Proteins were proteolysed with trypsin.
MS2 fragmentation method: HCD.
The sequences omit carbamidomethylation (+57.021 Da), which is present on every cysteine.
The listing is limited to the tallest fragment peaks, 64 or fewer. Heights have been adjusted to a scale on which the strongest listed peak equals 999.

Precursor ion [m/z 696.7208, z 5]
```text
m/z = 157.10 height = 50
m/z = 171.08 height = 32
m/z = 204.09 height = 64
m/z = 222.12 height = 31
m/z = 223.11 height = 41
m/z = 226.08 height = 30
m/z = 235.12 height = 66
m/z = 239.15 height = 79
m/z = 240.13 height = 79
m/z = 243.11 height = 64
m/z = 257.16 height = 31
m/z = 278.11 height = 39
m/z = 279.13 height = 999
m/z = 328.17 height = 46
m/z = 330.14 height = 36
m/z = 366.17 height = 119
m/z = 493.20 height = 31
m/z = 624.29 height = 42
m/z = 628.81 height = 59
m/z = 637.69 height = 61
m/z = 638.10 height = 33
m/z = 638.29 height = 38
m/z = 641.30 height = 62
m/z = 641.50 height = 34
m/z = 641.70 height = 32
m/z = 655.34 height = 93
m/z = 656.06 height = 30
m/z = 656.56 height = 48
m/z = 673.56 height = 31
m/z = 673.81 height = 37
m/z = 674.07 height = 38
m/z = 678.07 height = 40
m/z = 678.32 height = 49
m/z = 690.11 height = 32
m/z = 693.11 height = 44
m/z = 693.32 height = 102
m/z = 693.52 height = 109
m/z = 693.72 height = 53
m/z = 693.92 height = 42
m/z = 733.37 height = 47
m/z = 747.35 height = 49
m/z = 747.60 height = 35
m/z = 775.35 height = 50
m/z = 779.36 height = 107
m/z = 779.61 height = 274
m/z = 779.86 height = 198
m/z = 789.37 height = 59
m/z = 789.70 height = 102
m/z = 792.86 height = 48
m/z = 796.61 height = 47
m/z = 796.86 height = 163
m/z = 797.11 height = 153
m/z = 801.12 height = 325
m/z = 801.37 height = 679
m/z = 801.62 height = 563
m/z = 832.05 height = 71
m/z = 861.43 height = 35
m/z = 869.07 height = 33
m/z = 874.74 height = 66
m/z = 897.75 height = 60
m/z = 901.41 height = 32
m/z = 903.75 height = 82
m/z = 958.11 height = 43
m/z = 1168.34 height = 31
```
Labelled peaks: y2 = 279.13; y3 = 366.17; b2 = 257.16; b7 = 733.37; b8 = 861.43; b22³⁺ = 789.37; b23³⁺ = 832.05; b24³⁺ = 874.74; b25³⁺ = 903.75; b26³⁺ = 958.11; b2-H2O = 239.15; b2-NH3 = 240.13; prec-H2O⁵⁺ = 693.11; prec-NH3⁵⁺ = 693.32; internal-GGQ = 243.11; internal-NQS = 330.14; internal-QSYN = 493.20; prec-NH3⁵⁺ M+1 = 693.52; prec-NH3⁵⁺ M+2 = 693.72; prec-NH3⁵⁺ M+3 = 693.92; b22³⁺ M+1 = 789.70
Top hit: KQPHGGQQKPSYGSGYQSHQGQQQSYNQSPY [90%]
Modifications: none; Precursor error: +0.0 ppm; Backbone bonds with an ion: 10 of 30; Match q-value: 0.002; Precursor neutral mass: 3478.568 Da; Order taken from the database: K1-Q2, P3-Q7, K9-Q22, N27-Q28, P30-Y31